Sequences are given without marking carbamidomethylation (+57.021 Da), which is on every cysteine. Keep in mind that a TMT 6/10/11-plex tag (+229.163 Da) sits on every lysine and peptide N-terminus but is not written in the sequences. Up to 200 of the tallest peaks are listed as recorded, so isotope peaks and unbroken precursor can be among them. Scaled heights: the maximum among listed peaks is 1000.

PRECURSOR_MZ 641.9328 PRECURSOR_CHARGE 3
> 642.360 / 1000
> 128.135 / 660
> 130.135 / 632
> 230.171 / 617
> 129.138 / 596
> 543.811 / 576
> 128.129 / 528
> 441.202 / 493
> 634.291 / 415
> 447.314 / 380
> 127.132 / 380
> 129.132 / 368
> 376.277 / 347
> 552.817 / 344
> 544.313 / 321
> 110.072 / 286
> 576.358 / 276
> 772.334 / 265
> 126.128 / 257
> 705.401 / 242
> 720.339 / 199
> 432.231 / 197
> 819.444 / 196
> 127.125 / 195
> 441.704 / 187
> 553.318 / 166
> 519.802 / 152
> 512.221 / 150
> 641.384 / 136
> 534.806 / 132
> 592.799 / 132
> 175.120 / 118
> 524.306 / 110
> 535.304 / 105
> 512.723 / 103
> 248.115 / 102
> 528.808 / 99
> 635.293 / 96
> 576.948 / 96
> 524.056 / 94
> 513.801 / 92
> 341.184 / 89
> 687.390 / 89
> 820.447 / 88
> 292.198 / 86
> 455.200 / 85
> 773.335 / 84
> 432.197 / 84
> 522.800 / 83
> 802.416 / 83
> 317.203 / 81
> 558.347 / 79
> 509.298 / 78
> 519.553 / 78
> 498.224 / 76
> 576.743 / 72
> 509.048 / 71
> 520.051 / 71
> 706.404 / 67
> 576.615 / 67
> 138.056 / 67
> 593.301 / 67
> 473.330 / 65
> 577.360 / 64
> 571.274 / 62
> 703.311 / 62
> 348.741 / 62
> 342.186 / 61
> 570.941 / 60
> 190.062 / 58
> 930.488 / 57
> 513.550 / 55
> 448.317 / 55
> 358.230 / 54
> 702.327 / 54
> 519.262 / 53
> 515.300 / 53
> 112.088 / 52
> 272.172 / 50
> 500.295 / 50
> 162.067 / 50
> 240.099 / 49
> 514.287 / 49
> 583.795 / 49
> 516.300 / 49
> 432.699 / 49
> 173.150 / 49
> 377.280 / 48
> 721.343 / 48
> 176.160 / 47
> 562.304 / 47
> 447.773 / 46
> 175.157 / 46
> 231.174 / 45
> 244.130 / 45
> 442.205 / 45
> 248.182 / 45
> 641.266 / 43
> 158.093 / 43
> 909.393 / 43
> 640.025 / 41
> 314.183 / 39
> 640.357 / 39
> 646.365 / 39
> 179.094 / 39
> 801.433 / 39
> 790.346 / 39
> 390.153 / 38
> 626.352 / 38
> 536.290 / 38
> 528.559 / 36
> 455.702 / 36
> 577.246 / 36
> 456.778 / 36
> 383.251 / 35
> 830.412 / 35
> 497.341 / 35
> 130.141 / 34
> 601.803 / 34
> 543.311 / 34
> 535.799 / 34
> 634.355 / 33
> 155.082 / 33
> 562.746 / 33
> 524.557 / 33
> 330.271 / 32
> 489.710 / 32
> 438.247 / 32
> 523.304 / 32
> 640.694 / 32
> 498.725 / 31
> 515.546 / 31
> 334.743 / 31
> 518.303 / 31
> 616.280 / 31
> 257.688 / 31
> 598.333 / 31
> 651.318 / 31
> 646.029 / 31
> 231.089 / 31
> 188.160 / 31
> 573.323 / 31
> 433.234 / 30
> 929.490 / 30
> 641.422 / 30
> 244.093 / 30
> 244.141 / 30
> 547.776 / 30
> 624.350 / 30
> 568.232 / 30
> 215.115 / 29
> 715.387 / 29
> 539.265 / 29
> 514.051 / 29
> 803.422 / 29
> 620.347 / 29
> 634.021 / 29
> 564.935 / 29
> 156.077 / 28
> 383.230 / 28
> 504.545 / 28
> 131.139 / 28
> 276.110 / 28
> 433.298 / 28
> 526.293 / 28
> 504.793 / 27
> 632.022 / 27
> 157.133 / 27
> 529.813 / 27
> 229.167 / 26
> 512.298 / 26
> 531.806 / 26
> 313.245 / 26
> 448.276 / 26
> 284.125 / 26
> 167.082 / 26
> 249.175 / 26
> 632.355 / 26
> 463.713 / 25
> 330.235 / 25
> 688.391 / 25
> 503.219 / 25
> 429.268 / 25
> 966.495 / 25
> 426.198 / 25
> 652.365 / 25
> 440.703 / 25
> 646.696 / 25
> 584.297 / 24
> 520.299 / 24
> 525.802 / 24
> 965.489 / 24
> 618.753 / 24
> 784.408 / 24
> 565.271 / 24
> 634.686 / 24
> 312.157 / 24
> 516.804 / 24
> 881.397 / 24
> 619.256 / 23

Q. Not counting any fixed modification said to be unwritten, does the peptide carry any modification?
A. Yes; phosphorylation on S5 and phosphorylation on S6.

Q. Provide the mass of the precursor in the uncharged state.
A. The calculation (m/z − 1.00728) × 3 returns 1922.777 Da.

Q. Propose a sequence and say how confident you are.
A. SDSDS[Phospho]S[Phospho]HNEEAK (prob. 0.98)

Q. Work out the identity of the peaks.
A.
110.072	immonium H
126.128	tag reporter
127.125	tag reporter
127.132	tag reporter
128.129	tag reporter
128.135	tag reporter
129.132	tag reporter
129.138	tag reporter
130.135	tag reporter
130.141	tag reporter
131.139	tag reporter
230.171	cleaved tag
231.174	cleaved tag isotope
317.203	b1
376.277	y1
377.280	y1 isotope
432.231	b2
433.234	b2 isotope
447.314	y2
448.317	y2 isotope
519.262	b3
558.347	y3-H2O
576.358	y3
616.280	b4-H2O
634.291	b4
635.293	b4 isotope
687.390	y4-H2O
688.391	y4-H2O isotope
703.311	b5-H3PO4
705.401	y4
706.404	y4 isotope
801.433	y5-H2O
802.416	y5-NH3
803.422	y5-NH3 isotope
819.444	y5
820.447	y5 isotope

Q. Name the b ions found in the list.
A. b1, b2, b3 and b4.

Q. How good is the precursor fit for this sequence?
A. +3.3 ppm, based on a calculated m/z of 641.9307.

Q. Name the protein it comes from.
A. GRB10-interacting GYF protein 2 (Gigyf2, Q6Y7W8), residues 336 to 347.